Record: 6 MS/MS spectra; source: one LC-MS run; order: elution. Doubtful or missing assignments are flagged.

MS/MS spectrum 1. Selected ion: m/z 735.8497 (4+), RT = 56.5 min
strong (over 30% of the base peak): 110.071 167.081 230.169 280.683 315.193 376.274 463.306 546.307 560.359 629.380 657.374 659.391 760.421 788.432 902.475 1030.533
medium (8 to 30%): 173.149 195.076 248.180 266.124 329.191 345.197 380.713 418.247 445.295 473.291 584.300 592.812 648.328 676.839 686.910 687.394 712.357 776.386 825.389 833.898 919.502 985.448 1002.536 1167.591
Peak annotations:
376.274 → y1 +K(+229.16)
463.306 → y2 +S
560.359 → y3 +P
280.683 → y3++
418.247 → b2 +(+229.16)-ST
546.307 → b3 +Q
659.391 → b4 +I
788.432 → b5 +E
902.475 → b6 +N
1030.533 → b7 +Q
1167.591 → b8 +H
584.300 → b8++
648.328 → b9++ +Q
676.839 → b10++ +G
712.357 → b11++ +A
776.386 → b12++ +Q
833.898 → b13++ +D
985.448 → b16++ +TSD
445.295 → y2-H2O
629.380 → y4-H3PO4
315.193 → y4-H3PO4++
760.421 → y5-H3PO4
380.713 → y5-H3PO4++
825.389 → b13-NH3++
1002.536 → a7
266.124 → int. QH
110.071 → Imm-H
230.169 → whole tag
Match: (+229.16)-STQIENQHQGAQDTSDLMS(+79.97)PSK(+229.16)
Confidence: very high, 99%
Competing matches: -
Mods: a TMT 6/10/11-plex tag on the N-terminus, phosphorylation on S19 and a TMT 6/10/11-plex tag on K22 | Monoisotopic mass: 2939.3738 Da | Precursor error: -1.4 ppm | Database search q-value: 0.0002 | Observed mass: 2939.370 Da

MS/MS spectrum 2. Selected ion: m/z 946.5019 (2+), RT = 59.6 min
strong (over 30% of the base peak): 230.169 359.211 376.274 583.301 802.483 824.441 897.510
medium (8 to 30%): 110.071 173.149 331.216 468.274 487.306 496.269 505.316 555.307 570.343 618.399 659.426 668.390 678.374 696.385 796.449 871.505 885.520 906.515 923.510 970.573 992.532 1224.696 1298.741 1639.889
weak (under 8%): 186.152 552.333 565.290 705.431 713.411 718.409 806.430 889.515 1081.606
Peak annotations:
376.274 → y1 +K(+229.16)
505.316 → y2 +E
618.399 → y3 +L
705.431 → y4 +S
802.483 → y5 +P
359.211 → b1 +(+229.16)-E
496.269 → b2 +H
583.301 → b3 +S
696.385 → b4 +L
824.441 → b5 +Q
923.510 → b6 +V
487.306 → y2-H2O
871.505 → y6-H3PO4
970.573 → y7-H3PO4
1298.741 → y10-H3PO4
718.409 → y11-H3PO4++
565.290 → b3-H2O
678.374 → b4-H2O
806.430 → b5-H2O
992.532 → b7-H3PO4
331.216 → a1
468.274 → a2
555.307 → a3
668.390 → a4
796.449 → a5
897.510 → p-H3PO4++
110.071 → Imm-H
230.169 → whole tag
Match: (+229.16)-EHSLQVS(+79.97)PSLEK(+229.16)
Confidence: very high, 99%
Competing matches: -
Mods: a TMT 6/10/11-plex tag on the N-terminus, phosphorylation on S7 and a TMT 6/10/11-plex tag on K12 | Monoisotopic mass: 1890.9858 Da | Precursor error: +1.8 ppm | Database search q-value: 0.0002 | Observed mass: 1890.989 Da

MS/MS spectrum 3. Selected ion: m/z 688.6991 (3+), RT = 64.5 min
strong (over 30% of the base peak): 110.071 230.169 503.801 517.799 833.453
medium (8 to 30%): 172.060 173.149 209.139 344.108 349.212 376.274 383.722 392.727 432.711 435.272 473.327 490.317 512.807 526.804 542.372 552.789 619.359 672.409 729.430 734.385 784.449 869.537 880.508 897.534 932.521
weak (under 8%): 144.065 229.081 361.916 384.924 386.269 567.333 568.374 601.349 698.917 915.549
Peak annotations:
376.274 → y1 +K(+229.16)
490.317 → y2 +N
619.359 → y3 +E
734.385 → y4 +D
833.453 → y5 +V
932.521 → y6 +V
386.269 → b1 +(+229.16)-R
601.349 → y3-H2O
568.374 → b3-H3PO4
349.212 → b4-H3PO4++
784.449 → b5-H3PO4
392.727 → b5-H3PO4++
432.711 → b5-H2O++
897.534 → b6-H3PO4
517.799 → b7-H3PO4++
567.333 → b8-H3PO4++
110.071 → Imm-H
230.169 → whole tag
Match: (+229.16)-RLS(+79.97)ESLHVVDENK(+229.16)
Confidence: high, 90%
Competing matches: (+229.16)-RLSES(+79.97)LHVVDENK(+229.16) (very low, 5%)
Positional isomers that this scan does not fully resolve.
Mods: a TMT 6/10/11-plex tag on the N-terminus, phosphorylation on S3 and a TMT 6/10/11-plex tag on K13 | Monoisotopic mass: 2063.0818 Da | Precursor error: -3.1 ppm | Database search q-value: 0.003 | Observed mass: 2063.075 Da

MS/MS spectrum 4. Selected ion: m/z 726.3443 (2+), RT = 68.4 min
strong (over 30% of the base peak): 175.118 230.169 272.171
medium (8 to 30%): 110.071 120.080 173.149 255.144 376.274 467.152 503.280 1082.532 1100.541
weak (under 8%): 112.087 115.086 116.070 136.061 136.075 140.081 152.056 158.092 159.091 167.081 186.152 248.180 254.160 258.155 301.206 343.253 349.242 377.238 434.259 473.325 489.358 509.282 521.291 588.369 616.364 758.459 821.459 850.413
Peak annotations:
175.118 → y1 +R
272.171 → y2 +P
377.238 → b1 +(+229.16)-F
434.259 → b2 +G
158.092 → y1-NH3
254.160 → y2-H2O
255.144 → y2-NH3
503.280 → b3-H3PO4
616.364 → b4-H3PO4
1082.532 → b8-H3PO4
349.242 → a1
112.087 → Imm-R-NH3
120.080 → Imm-F
136.075 → Imm-Y
230.169 → whole tag
Match: (+229.16)-FGS(+79.97)LTYSDPR
Confidence: low, 40%
Competing matches: (+229.16)-FGSLT(+79.97)YSDPR (very low, 35%); (+229.16)-FGSLTYS(+79.97)DPR (very low, 20%)
Positional isomers that this scan does not fully resolve.
Observed mass: 1450.674 Da

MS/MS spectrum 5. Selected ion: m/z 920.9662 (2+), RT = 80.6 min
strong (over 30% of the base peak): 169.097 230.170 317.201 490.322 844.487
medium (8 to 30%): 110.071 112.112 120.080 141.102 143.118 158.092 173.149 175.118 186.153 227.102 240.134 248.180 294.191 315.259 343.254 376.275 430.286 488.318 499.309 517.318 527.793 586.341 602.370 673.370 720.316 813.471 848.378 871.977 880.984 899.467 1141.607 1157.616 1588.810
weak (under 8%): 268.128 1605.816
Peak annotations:
175.118 → y1 +R
488.318 → y4 +LSL
844.487 → y7 +NLE
1157.616 → y10 +PTD
317.201 → b1 +(+229.16)-S
430.286 → b2 +L
517.318 → b3 +S
158.092 → y1-NH3
499.309 → b3-H2O
586.341 → b4-H3PO4
899.467 → b7-H3PO4
871.977 → p-H3PO4++
230.170 → whole tag
Match: (+229.16)-SLSS(+79.97)PTDNLELSLR
Confidence: very high, 98%
Competing matches: -
Mods: a TMT 6/10/11-plex tag on the N-terminus and phosphorylation on S4 | Monoisotopic mass: 1839.9182 Da | Precursor error: -0.2 ppm | Observed mass: 1839.918 Da

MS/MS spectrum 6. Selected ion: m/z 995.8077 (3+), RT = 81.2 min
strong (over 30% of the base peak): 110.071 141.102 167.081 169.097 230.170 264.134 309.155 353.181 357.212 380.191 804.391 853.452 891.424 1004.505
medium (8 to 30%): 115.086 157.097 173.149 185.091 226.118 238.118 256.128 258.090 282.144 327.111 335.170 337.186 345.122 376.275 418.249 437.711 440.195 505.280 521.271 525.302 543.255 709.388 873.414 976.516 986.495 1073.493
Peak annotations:
357.212 → y4
525.302 → y6 +PA
709.388 → y8 +PS
418.249 → b2 +(+229.16)-ST
505.280 → b3 +S
804.391 → b6 +PSD
891.424 → b7 +S
1004.505 → b8 +L
873.414 → b7-H2O
986.495 → b8-H2O
976.516 → a8
226.118 → int. PAG
238.118 → int. SPA-H2O
256.128 → int. SPA
264.134 → int. PSP-H2O
282.144 → int. PSP
327.111 → int. PC(+57.02)S-H2O
337.186 → int. PAPA
345.122 → int. PC(+57.02)S
353.181 → int. SPAP
521.271 → int. PAPSPA
230.170 → whole tag
Match: (+229.16)-STSPSDSLPC(+57.02)SLAGSPAPS(+79.97)PAPSPAPAGL
Confidence: low, 55%
Competing matches: (+229.16)-STSPSDSLPC(+57.02)SLAGS(+79.97)PAPSPAPSPAPAGL (very low, 20%); (+229.16)-STSPSDSLPC(+57.02)S(+79.97)LAGSPAPSPAPSPAPAGL (very low, 5%); another sequence or form (very low, 20%)
Positional isomers that this scan does not fully resolve.
Observed mass: 2984.401 Da

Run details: The sample was prepared from Homo sapiens. The study asks how pancreatic cancer cells adapt to pharmacologic inhibition of the amino acid transporter LAT1. MIA PaCa-2 cells were treated with the LAT1 inhibitor JPH203, and a second experiment combined it with the AKT inhibitor MK-2206. Each experiment is one TMT-multiplexed set: the phosphoproteomics set was enriched by IMAC and run as several fractions, and the combination set was run as two runs. Protease used: trypsin. Analysis was carried out on Q Exactive.